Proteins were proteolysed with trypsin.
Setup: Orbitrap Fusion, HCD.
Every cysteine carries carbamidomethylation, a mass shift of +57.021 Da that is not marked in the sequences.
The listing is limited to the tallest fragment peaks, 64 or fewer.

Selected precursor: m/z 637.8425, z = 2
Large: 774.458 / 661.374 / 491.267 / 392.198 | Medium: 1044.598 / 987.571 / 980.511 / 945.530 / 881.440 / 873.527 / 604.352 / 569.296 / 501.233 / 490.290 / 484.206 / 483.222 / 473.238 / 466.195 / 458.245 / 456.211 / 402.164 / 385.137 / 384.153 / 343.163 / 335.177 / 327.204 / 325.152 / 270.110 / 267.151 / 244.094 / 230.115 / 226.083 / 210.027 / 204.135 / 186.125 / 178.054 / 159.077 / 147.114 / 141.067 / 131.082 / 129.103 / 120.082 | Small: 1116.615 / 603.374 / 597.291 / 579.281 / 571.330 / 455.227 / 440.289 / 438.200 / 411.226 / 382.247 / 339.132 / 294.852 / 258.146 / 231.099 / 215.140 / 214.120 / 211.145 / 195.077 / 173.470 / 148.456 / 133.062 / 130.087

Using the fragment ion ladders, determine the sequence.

Taking the precursor at m/z 637.8425 with its charge of 2+, we get a neutral mass of 1273.670 Da.

y ions, from the C-terminus, starting at water plus a proton (19.018):
y1 147.114: +128.096 = K
y2 204.135: +57.021 = G
y3 335.177: +131.042 = M
y4 392.198: +57.021 = G
y5 491.267: +99.069 = V
y6 604.352: +113.085 = L/I
y7 661.374: +57.022 = G
y8 774.458: +113.084 = L/I
y9 873.527: +99.069 = V
y10 987.571: +114.044 = N
y11 1116.615: +129.044 = E
MH+ minus the last y ion: 158.06 = a gap that may be A + S, or G + T (this step gives no order)

With a proton (1.007) as the starting point, the b ladder from the N-terminus reads:
b2 159.077: +158.070 = a gap that may be A + S, or G + T (this step gives no order)
b4 402.164: +243.087 = a gap that may be D + Q, or E + N, or G + W (this step gives no order)
b5 501.233: +99.069 = V

These singly charged ions give only part of the sequence: {158.070}ENVLGLVGMGK. L = Leu or Ile.

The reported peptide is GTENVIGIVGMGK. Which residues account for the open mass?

GT accounts for the 158.070 gap (calc. 158.069).
Whole peptide: calculated 1273.670 Da, measured 1273.670.

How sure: confident
Identified fragments:
129.103 y1-H2O
130.087 y1-NH3
131.082 a2
141.067 b2-H2O
147.114 y1
159.077 b2
186.125 y2-H2O
204.135 y2
214.120 internal-NV
226.083 internal-EN-H2O
231.099 internal-TE
244.094 internal-EN
270.110 b3-H2O
325.152 internal-ENV-H2O
327.204 internal-NVI
335.177 y3
343.163 internal-ENV
384.153 b4-H2O
385.137 b4-NH3
392.198 y4
402.164 b4
473.238 a5
483.222 b5-H2O
484.206 b5-NH3
491.267 y5
501.233 b5
597.291 b6-NH3
604.352 y6
661.374 y7
774.458 y8
873.527 y9
987.571 y10
1116.615 y11